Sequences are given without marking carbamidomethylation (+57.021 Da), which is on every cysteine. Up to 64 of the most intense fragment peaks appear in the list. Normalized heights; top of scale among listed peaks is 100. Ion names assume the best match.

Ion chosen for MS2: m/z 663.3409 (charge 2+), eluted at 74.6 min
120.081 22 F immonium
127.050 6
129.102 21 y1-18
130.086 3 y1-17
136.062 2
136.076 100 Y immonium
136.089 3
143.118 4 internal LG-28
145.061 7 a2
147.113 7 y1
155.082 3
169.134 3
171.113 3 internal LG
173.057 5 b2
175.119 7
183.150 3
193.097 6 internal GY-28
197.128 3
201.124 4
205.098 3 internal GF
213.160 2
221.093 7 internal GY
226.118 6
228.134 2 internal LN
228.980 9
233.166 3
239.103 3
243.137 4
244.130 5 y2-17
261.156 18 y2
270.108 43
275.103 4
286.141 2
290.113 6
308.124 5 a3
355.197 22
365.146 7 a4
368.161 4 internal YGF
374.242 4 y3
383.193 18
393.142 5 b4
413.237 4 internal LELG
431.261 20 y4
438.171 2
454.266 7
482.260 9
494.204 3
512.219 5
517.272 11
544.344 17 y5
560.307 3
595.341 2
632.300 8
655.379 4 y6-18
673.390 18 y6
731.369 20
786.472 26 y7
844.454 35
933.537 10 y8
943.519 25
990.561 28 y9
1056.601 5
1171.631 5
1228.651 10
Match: N[+0.9840]GYGFLELGLNK
Reliability: high, 98%
Not ruled out: none in contention
Modified residues: deamidation on N1 | Theoretical neutral mass: 1324.6663 Da | Precursor mass error: +0.7 ppm | Bonds covered: 10 of 11 | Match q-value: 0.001 | Precursor neutral mass: 1324.667 Da

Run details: Recorded for this sample: organism: Metallosphaera javensis and Candidatus Micrarchaeota ARM-1; material: whole cells; treatment: co-culture with symbiont ARM-1. The protease used was trypsin. Instrument = Orbitrap Exploris 480; fragmentation = HCD.